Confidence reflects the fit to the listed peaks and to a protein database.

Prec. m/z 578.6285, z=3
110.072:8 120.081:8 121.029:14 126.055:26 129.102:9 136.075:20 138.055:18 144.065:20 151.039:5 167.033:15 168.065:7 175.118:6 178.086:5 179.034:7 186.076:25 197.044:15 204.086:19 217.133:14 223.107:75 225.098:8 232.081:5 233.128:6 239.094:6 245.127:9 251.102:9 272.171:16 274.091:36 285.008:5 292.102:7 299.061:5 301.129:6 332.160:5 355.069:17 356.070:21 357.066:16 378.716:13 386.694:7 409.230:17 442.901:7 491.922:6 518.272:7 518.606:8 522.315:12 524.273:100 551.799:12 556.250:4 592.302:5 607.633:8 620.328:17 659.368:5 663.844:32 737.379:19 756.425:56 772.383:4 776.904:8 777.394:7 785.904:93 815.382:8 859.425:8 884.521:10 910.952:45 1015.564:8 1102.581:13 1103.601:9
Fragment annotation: 175.118 is y1, 272.171 is y2, 409.230 is y3, 522.315 is y4, 659.368 is y5, 756.425 is y6, 378.716 is y6(2+), 884.521 is y7, 1015.564 is y8, 1102.581 is y9, 551.799 is y9(2+), 620.328 is y10(2+), 663.844 is y11(2+), 442.901 is y11(3+), 737.379 is y12(2+), 491.922 is y12(3+), 785.904 is y13(2+), 524.273 is y13(3+), 776.904 is y13-18(2+), 777.394 is y13-17(2+), 233.128 is a2, 332.160 is internal PFS, 556.250 is internal PFSHS, 110.072 is Imm-H, 120.081 is Imm-F, 136.075 is Imm-Y
Peptide: YPFSHSMKPHLHPR
Assignment confidence: very strong
Runners-up: none
PTMs: none
Formula: C80H116N24O18S
Explained intensity: 49%
Bond coverage: 13 of 13
Neutral mass: 1732.864 Da
Order taken from the database: none

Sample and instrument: Taxonomy: Homo sapiens. Dissociation method: HCD.